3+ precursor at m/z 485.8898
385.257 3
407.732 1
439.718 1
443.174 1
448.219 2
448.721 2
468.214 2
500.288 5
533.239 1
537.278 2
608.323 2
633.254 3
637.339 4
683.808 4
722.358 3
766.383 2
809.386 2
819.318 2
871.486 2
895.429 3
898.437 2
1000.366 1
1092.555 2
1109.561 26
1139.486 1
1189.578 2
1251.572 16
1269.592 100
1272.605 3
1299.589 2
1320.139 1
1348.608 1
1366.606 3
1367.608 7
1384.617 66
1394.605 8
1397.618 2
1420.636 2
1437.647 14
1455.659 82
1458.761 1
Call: ADC[+57.0215]K[+86.0368]EEHDIPR
Estimated probability: 0.90
Elemental formula: C59H94N18O23S; Share of listed intensity explained: 84%; Backbone bonds with an ion: 8 of 10; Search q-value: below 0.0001; Species: Mus musculus; Stretches of unproven order: I9-R11
Annotation: {"y3": 385.257, "y7^2": 448.219, "y7^2 iso1": 448.721, "y4": 500.288, "int(C[+57.0215]K[+86.0368]EE)": 633.254, "y5": 637.339, "y10-H2O^2": 683.808, "y6": 766.383, "b6": 819.318, "y7": 895.429, "y8": 1109.561, "y9-H2O": 1251.572, "y9": 1269.592, "y10-H2O": 1366.606, "y10-NH3": 1367.608, "y10": 1384.617, "precursor": 1455.659}

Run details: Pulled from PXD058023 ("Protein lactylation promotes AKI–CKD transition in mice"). Sample organism: Mus musculus. Proteins were digested with trypsin. Acquisition was done on timsTOF Pro. Note that fragments of known charge are reported as if singly charged.